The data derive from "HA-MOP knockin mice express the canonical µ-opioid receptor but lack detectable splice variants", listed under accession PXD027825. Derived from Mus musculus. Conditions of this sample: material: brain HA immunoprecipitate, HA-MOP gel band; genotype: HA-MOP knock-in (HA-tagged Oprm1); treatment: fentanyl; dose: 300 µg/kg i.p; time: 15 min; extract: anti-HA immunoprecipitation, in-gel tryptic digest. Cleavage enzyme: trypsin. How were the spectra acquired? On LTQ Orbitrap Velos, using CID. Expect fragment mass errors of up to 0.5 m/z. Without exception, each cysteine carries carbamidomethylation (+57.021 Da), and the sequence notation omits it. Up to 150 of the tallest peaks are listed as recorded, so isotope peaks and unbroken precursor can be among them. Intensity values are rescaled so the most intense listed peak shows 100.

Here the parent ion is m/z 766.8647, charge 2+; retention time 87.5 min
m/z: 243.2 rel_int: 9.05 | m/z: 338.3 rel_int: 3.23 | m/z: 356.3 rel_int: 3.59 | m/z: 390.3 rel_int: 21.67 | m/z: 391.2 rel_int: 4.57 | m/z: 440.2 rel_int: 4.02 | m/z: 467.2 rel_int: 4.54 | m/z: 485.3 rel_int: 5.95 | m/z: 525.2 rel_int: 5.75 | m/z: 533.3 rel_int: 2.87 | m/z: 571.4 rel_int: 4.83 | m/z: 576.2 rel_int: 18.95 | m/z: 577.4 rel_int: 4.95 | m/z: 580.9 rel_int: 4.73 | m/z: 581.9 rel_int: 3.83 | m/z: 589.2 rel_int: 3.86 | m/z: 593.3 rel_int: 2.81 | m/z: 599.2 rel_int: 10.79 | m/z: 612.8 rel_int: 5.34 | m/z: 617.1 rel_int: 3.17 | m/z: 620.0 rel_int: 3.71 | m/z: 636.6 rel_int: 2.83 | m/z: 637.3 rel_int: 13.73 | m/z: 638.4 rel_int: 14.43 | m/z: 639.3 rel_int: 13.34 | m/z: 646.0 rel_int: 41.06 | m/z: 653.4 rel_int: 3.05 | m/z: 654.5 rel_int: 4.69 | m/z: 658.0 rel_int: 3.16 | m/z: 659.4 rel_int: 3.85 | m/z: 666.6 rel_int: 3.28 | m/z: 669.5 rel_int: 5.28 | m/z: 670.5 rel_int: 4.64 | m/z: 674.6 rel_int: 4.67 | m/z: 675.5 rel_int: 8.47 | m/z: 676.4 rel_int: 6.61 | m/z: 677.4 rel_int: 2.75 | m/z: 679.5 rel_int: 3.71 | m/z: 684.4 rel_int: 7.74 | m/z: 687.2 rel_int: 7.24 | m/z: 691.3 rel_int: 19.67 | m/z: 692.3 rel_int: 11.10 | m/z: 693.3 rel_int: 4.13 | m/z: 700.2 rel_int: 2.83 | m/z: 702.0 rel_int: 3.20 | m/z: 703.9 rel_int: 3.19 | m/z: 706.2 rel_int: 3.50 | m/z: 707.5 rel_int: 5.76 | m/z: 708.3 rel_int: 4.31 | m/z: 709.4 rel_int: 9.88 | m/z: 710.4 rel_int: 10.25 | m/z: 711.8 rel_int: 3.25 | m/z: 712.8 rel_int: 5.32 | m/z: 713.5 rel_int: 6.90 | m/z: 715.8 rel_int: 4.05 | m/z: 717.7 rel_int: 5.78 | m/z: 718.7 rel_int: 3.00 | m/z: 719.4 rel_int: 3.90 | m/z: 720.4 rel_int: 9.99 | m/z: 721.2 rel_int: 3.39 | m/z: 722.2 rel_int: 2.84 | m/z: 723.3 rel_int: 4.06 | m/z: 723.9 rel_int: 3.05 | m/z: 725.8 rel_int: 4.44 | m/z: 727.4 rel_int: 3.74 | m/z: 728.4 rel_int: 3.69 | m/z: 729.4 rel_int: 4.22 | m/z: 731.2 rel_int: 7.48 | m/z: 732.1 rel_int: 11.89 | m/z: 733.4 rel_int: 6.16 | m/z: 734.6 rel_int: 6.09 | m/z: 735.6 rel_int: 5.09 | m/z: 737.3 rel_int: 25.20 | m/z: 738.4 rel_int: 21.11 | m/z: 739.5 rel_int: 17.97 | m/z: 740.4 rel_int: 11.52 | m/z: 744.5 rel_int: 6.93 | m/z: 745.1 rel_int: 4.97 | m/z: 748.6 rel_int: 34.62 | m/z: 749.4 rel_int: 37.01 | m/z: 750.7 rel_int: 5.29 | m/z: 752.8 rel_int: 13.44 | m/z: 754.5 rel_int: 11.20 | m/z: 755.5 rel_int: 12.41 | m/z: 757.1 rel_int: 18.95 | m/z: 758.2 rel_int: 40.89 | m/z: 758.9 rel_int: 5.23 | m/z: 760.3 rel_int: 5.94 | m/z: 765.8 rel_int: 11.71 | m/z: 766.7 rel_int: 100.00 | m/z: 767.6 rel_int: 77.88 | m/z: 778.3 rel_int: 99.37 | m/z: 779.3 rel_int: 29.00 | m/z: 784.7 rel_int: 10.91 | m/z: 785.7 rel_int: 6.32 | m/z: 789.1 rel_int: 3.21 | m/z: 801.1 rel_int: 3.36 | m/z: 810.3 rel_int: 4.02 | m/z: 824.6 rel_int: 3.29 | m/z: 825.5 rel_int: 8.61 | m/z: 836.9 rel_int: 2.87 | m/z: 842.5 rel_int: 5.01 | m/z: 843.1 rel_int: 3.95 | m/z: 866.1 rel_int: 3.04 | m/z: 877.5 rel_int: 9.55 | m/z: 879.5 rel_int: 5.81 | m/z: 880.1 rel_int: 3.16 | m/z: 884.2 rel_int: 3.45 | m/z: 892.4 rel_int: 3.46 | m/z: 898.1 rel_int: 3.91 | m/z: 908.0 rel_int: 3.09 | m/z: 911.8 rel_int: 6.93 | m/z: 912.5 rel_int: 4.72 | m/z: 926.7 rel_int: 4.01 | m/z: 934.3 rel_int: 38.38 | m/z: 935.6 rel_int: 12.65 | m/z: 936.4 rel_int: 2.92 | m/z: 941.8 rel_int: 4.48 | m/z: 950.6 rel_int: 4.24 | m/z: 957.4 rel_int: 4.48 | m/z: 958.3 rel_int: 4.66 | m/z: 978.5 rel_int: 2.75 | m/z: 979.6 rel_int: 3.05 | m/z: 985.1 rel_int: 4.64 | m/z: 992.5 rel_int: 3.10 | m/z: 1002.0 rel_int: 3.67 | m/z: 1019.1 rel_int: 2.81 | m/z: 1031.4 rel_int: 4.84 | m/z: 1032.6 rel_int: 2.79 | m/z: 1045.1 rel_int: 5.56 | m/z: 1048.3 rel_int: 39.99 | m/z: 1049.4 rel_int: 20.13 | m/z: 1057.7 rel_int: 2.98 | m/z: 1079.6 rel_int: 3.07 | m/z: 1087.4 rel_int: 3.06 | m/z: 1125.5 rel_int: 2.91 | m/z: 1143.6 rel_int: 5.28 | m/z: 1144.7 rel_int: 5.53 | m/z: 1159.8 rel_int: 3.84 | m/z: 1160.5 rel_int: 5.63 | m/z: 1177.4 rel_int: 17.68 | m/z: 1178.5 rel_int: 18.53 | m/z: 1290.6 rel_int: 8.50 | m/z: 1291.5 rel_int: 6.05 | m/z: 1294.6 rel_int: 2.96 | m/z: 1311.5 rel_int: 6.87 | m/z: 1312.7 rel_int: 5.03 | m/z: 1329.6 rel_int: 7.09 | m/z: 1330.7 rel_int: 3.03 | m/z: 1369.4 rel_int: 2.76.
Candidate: ELLENGVSDGEWGK
Certainty: 99%
Next best: none close
Modified residues: none
Elemental formula: C66H101N17O25
Precursor error: -0.4 ppm
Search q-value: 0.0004
Protein match: SH2 domain-containing protein 3C (Sh2d3c, Q9QZS8)
Neutral mass: 1531.715 Da
Fragment matches:
778.3 y7
646.0 y12++
758.2 precursor-H2O++
1048.3 y10
934.3 y9
779.3 y7 iso1
737.3 b7-H2O
390.3 y3
1049.4 y10 iso1
691.3 y6
576.2 y5
1177.4 y11
638.4 b6-H2O
692.3 y6 iso1
599.2 b5
877.5 y8
243.2 b2
1290.6 y12
1329.6 b12
1311.5 b12-H2O
1291.5 y12 iso1
485.3 b4
760.3 y7-H2O
1312.7 b12-H2O iso1
577.4 y5 iso1
1031.4 y10-NH3
391.2 y3 iso1
467.2 b4-H2O
957.4 b9
1330.7 b12 iso1
1125.5 b11-H2O
1032.6 y10-NH3 iso1